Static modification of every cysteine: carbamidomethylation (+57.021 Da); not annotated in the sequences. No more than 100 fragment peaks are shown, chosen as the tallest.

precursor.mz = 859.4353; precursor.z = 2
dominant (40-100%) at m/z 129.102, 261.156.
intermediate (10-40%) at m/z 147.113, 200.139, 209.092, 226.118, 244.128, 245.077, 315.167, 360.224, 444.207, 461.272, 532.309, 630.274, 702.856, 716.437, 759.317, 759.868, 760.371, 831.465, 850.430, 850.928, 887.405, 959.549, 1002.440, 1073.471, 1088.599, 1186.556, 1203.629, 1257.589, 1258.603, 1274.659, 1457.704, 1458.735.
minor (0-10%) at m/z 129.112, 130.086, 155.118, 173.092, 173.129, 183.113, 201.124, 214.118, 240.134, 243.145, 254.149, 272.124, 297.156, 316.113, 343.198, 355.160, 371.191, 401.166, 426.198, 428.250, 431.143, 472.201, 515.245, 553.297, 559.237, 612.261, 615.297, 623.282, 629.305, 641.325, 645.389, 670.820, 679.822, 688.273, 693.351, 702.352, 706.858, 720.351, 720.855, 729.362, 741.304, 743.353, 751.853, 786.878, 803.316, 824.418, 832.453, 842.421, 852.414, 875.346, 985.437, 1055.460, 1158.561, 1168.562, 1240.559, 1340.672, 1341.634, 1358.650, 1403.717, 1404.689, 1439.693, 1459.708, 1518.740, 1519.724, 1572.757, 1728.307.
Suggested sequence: AKDEADEKDAIATVNK (0.99)
Chemical formula: C71H120N20O29
Monoisotopic mass: 1716.8530 Da
Explained intensity: 82%
Observed mass: 1716.856 Da
Residues the ladder does not order: A1-K2
Labelled peaks: 147.113 -> y1, 261.156 -> y2, 360.224 -> y3, 461.272 -> y4, 532.309 -> y5, 645.389 -> y6, 716.437 -> y7, 831.465 -> y8, 959.549 -> y9, 1088.599 -> y10, 1203.629 -> y11, 1274.659 -> y12, 1403.717 -> y13, 702.352 -> y13²⁺, 1518.740 -> y14, 759.868 -> y14²⁺, 200.139 -> b2, 315.167 -> b3, 444.207 -> b4, 515.245 -> b5, 630.274 -> b6, 759.317 -> b7, 887.405 -> b8, 1002.440 -> b9, 1073.471 -> b10, 1186.556 -> b11, 1257.589 -> b12, 629.305 -> b12²⁺, 1358.650 -> b13, 679.822 -> b13²⁺, 1457.704 -> b14, 729.362 -> b14²⁺, 129.102 -> y1-H2O, 130.086 -> y1-NH3, 243.145 -> y2-H2O, 244.128 -> y2-NH3, 343.198 -> y3-NH3, 693.351 -> y13-H2O²⁺, 183.113 -> b2-NH3, 297.156 -> b3-H2O, 426.198 -> b4-H2O, 612.261 -> b6-H2O, 741.304 -> b7-H2O, 1055.460 -> b10-H2O, 1168.562 -> b11-H2O, 1240.559 -> b12-NH3, 1341.634 -> b13-NH3, 670.820 -> b13-H2O²⁺, 1439.693 -> b14-H2O, 720.351 -> b14-H2O²⁺, 720.855 -> b14-NH3²⁺, 1158.561 -> a11, 850.430 -> precursor-H2O²⁺, 850.928 -> precursor-NH3²⁺, 173.092 -> internal AT, 173.129 -> internal TV-CO, 201.124 -> internal TV, 214.118 -> internal VN, 245.077 -> internal DE, 316.113 -> internal DEA, 371.191 -> internal DAIA, 428.250 -> internal KDAI, 431.143 -> internal DEAD, 760.371 -> y14²⁺ isotope

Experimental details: The sample was digested using trypsin. The peptide ions were fragmented by HCD.